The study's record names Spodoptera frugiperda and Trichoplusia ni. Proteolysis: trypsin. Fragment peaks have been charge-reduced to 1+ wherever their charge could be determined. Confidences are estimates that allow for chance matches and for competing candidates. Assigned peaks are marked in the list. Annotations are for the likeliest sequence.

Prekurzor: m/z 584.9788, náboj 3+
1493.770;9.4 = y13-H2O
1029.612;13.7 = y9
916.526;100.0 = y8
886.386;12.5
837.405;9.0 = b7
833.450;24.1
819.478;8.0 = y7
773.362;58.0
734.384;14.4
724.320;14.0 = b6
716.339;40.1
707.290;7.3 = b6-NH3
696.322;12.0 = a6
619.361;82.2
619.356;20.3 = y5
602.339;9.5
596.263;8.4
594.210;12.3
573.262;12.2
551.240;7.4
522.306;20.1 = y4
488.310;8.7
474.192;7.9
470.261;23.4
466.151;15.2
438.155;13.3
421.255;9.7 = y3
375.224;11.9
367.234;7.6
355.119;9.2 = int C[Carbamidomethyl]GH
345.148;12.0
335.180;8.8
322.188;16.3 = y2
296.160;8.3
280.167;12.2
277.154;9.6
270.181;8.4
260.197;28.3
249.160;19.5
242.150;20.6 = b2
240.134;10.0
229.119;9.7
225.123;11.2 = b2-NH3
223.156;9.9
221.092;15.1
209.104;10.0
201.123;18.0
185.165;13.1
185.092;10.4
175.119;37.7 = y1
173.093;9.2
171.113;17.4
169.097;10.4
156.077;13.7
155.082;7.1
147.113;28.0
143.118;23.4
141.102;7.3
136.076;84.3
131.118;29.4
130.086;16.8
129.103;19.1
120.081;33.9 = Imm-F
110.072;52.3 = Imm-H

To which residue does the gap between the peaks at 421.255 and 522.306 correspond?
The separation is 101.051, consistent with threonine (T) at residue mass 101.048.

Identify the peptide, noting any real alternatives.
LQQC[Carbamidomethyl]GHLPSIPTVFR
Probability correct: 0.99

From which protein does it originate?
Transcription initiation factor TFIID subunit 2 (LOC118266818, A0A9R0D0T0, Spodoptera frugiperda), residues 850 to 864; number of other genes with the same peptide: 3.